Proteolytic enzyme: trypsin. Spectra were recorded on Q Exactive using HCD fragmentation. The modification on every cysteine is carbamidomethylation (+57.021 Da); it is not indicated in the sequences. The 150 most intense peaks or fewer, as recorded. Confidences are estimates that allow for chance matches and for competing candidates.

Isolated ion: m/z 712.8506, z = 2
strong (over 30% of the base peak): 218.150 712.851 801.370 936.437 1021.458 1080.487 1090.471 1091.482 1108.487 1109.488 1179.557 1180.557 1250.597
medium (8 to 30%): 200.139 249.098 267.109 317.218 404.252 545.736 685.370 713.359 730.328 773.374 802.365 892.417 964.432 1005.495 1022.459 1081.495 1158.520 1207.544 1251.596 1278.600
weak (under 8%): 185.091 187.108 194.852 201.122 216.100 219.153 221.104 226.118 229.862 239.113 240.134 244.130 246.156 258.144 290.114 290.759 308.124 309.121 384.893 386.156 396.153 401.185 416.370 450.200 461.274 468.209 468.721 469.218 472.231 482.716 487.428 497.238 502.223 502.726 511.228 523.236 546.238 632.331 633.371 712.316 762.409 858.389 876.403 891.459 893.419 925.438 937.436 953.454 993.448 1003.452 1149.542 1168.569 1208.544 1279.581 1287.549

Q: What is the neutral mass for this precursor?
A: First m/z − 1.00728, then × 2: 1423.687 Da.

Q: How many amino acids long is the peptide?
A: It contains 15 residues.

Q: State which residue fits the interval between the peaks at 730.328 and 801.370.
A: The two peaks differ by 71.042; this matches alanine (A), residue mass 71.037.

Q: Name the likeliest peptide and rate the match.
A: SPMRGGSGAYGSVAK [0.99]

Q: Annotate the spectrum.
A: b2 = 185.091, int. SV = 187.108, y2-H2O = 200.139, y2-NH3 = 201.122, int. SGA = 216.100, y2 = 218.150, y2 13C = 219.153, int. GSV-H2O = 226.118, int. SVA-H2O = 240.134, int. GSV = 244.130, int. SVA = 258.144, int. YGS-H2O = 290.114, int. YGS = 308.124, y3 = 317.218, b9++ = 401.185, y4 = 404.252, y5 = 461.274, y11-NH3++ = 468.721, b4 = 472.231, b10++ = 482.716, b11-H2O++ = 502.223, b11-H2O++ 13C = 502.726, b11++ = 511.228, b12-H2O++ = 545.736, b12-H2O++ 13C = 546.238, precursor++ = 712.851, precursor++ 13C = 713.359, b8 = 730.328, a9 = 773.374, b9 = 801.370, b9 13C = 802.365, y11-NH3 = 936.437, y11-NH3 13C = 937.436, y11 = 953.454, b10 = 964.432, b11-H2O = 1003.452, b11 = 1021.458, b11 13C = 1022.459, a12 = 1080.487, a12 13C = 1081.495, b12-H2O = 1090.471, b12-H2O 13C = 1091.482, b12 = 1108.487, b12 13C = 1109.488, a13 = 1179.557, a13 13C = 1180.557, b13 = 1207.544, b13 13C = 1208.544, a14 = 1250.597, a14 13C = 1251.596, b14 = 1278.600

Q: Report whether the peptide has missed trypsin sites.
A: Number missed: 1, directly after R4.